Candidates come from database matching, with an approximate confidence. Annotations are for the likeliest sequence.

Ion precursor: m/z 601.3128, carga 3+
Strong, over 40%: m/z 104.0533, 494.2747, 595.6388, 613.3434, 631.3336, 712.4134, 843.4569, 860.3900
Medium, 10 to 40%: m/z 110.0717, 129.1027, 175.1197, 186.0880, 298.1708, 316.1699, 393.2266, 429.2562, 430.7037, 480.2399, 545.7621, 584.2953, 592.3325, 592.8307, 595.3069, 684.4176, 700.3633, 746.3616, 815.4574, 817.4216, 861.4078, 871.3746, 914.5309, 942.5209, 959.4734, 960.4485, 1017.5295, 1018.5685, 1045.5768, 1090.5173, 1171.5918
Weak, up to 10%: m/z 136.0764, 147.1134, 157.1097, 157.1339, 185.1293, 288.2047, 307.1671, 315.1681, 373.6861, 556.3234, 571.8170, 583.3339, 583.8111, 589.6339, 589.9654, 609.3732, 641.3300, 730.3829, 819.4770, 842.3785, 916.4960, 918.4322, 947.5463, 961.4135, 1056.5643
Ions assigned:
- y1, 175.1197
- y3, 393.2266
- y4, 494.2747
- y5, 631.3336
- y5++, 316.1699
- y6, 746.3616
- y6++, 373.6861
- y7++, 430.7037
- y8, 959.4734
- y8++, 480.2399
- y9, 1090.5173
- y9++, 545.7621
- b5, 556.3234
- b6, 613.3434
- b7, 712.4134
- b8, 843.4569
- b9, 942.5209
- b10, 1056.5643
- b11, 1171.5918
- y1-H2O, 157.1097
- y5-H2O++, 307.1671
- b6-H2O++, 298.1708
- a7, 684.4176
- a8, 815.4574
- a9, 914.5309
- prec-H2O+++, 595.3069
- prec-NH3+++, 595.6388
- internal-NA, 186.0880
- imm(M), 104.0533
- imm(H), 110.0717
Likeliest peptide: RLNATGVMVNDHTAFR
P(correct): 99%
Runners-up: none in contention
Modified residues: none | Bonds covered: 10 of 15 | Protein's organism: Nitratidesulfovibrio vulgaris

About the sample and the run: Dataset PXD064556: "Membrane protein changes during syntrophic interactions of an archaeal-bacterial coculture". Species listed for the study: Nitratidesulfovibrio vulgaris str. Hildenborough and Methanococcus maripaludis S2. The proteins were cleaved with trypsin. Spectra were acquired by HCD fragmentation; the instrument was Orbitrap Exploris 480.